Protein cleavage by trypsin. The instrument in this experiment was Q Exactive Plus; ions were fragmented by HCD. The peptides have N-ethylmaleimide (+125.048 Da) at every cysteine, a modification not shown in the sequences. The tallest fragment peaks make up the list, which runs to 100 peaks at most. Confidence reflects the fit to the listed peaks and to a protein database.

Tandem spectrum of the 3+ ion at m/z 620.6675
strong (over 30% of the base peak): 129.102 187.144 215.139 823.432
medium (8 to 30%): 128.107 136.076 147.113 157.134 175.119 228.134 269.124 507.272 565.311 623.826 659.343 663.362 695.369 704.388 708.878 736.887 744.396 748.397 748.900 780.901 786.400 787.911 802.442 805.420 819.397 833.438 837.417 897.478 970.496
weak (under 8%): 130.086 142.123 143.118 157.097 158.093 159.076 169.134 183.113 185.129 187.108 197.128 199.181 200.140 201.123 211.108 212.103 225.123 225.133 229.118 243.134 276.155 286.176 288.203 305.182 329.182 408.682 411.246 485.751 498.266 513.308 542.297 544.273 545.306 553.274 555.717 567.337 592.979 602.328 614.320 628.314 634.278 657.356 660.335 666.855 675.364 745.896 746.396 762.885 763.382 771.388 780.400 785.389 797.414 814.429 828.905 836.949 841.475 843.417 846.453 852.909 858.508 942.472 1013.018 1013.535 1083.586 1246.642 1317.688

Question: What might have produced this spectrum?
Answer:
#1 TIASAVAYLHEHGVVHR: near certain

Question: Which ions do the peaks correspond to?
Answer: a2 = 187.144; y15²⁺ = 823.432; b2 = 215.139; internal-GV-CO = 129.102; y1 = 175.119; y11²⁺ = 659.343; y12²⁺ = 708.878; internal-IA-CO = 157.134; y14²⁺ = 787.911; y13²⁺ = 744.396; y8 = 970.496; imm(Y) = 136.076; y10²⁺ = 623.826; y7 = 833.438; y6 = 704.388; internal-IA = 185.129; internal-AS = 159.076; b2-H2O = 197.128; y8²⁺ = 485.751; y9²⁺ = 542.297; b3 = 286.176; y15-H2O²⁺ = 814.429; internal-ASAV = 329.182; y5 = 567.337; y3 = 411.246; internal-GV = 157.097; y11 = 1317.688; y9 = 1083.586; y1-NH3 = 158.093; y10 = 1246.642

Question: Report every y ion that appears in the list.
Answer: y1, y3, y5, y6, y7, y8, y9, y10, y11, y12, y13, y14 and y15.